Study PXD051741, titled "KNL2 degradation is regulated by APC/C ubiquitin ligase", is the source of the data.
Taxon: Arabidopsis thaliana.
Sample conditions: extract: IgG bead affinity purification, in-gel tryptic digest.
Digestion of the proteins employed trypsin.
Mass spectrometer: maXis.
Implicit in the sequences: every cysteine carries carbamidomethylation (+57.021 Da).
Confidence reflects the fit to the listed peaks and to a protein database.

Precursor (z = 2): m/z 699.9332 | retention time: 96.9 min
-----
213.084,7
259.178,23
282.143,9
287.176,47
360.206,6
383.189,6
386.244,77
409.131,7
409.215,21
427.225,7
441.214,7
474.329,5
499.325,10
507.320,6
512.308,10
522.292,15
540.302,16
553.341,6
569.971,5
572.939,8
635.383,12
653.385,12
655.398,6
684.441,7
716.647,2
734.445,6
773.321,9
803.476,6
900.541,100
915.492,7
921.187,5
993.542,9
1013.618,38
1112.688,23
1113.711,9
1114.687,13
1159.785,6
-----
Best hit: [Delta:H(2)C(2)]-IFVLPDLTLITK - very low, 35%
Measured neutral mass: 1397.852 Da
Fragment ions: 474.329 = y4 | 803.476 = y7 | 900.541 = y8 | 1013.618 = y9 | 507.320 = y9++ | 1112.688 = y10 | 287.176 = b2 | 386.244 = b3 | 499.325 = b4 | 259.178 = a2 | 540.302 = int PDLTL | 653.385 = int PDLTLI